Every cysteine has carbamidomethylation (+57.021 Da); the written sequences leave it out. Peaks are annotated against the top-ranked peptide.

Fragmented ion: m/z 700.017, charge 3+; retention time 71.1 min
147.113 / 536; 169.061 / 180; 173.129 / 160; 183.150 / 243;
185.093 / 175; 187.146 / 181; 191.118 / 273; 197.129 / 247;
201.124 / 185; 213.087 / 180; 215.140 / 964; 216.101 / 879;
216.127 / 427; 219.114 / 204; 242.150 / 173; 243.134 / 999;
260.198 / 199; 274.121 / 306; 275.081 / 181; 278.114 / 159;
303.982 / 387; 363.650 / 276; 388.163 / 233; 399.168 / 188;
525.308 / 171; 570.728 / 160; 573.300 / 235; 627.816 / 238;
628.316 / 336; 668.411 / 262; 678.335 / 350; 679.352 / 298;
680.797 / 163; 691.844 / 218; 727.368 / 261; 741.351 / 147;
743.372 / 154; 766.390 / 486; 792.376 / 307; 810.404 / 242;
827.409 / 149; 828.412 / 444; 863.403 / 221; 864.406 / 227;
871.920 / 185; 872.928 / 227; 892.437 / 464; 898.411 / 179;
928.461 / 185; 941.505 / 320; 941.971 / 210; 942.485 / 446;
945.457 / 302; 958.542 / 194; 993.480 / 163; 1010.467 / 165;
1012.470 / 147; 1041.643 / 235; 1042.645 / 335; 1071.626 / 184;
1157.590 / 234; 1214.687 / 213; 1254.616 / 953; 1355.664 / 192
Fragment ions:
| m/z | ion |
|---|---|
| 147.113 | y1 |
| 215.140 | a2 |
| 243.134 | b2 |
| 388.163 | internal ICN |
| 525.308 | y4 |
| 627.816 | y11^2 |
| 628.316 | y11^2 isotope |
| 678.335 | y12^2 |
| 727.368 | y6 |
| 743.372 | b6 |
| 810.404 | y7-18 |
| 827.409 | b7-17 |
| 828.412 | y7 |
| 863.403 | y15-17^2 |
| 871.920 | y15^2 |
| 928.461 | y16^2 |
| 941.505 | y8 |
| 1157.590 | y10 |
| 1254.616 | y11 |
| 1355.664 | y12 |
Suggested sequence: LEICNLTPDTLTSDSYKK 0.99
Calculated mass: 2097.0300 Da; Intensity explained: 40%; Cleavages seen: 10 of 17; Order not shown by the fragments: L1-E2, C4-L6, D9-T10, S13-D14, S15-K17

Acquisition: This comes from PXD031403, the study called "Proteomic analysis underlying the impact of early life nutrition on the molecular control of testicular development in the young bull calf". Species sampled: Bos taurus. The peptides come from proteins digested with trypsin. The instrument was Q Exactive, and the fragmentation method was HCD.